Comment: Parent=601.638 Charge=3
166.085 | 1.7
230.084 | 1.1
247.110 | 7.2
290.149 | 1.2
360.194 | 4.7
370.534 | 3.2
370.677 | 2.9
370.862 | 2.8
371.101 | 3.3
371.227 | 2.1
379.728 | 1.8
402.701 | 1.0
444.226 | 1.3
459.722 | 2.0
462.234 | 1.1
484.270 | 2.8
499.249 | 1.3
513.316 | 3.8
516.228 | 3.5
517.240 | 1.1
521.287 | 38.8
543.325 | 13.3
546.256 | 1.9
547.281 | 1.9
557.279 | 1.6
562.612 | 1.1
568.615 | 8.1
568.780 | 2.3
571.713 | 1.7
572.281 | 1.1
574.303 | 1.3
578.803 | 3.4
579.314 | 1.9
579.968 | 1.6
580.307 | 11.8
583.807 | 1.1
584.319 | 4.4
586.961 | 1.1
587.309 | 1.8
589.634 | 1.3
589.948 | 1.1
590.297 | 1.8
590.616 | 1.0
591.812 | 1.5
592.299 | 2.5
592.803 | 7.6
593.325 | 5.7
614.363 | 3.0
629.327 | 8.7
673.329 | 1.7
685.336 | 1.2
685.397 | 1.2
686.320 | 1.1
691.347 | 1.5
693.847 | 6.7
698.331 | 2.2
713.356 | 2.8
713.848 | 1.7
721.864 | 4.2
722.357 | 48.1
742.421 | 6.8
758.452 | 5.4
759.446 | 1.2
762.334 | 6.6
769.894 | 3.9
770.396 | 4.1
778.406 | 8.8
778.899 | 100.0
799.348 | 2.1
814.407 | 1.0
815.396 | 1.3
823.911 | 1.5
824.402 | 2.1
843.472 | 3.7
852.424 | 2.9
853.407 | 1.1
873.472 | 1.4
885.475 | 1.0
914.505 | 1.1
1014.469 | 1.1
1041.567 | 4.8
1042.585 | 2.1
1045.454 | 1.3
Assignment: VM(+15.99)LGETN(+0.98)PADSKPGTIR 99%
Modified residues: oxidation on M2 and deamidation on N7 | Molecular formula: C75H127N21O28S | Calculated mass: 1801.8880 Da | Intensity explained: 70% | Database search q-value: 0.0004 | Neutral mass: 1801.892 Da | Order not shown by the fragments: P8-A9, S11-K12, P13-R17
Annotation:
* 247.110 = b_2
* 360.194 = b_3
* 379.728 = y_7^2+
* 499.249 = int. PADSK
* 521.287 = y_10^2+
* 543.325 = y_5
* 546.256 = b_5
* 568.615 = y_16^3+
* 578.803 = y_11^2+
* 580.307 = precursor-64^3+
* 629.327 = y_12^2+
* 685.336 = y_13-17^2+
* 693.847 = y_13^2+
* 698.331 = b_7-64
* 713.356 = y_14-18^2+
* 713.848 = y_14-17^2+
* 722.357 = y_14^2+
* 758.452 = y_7
* 762.334 = b_7
* 769.894 = y_15-18^2+
* 770.396 = y_15-17^2+
* 778.899 = y_15^2+
* 852.424 = y_16^2+
* 873.472 = y_8
* 1041.567 = y_10
* 1045.454 = b_10

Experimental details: In terms of species, the sample is from Homo sapiens. Recorded for this sample: material: cerebral cortex; time: adult. Enzymatic digestion was performed using trypsin. Instrument: LTQ Orbitrap Velos, CID.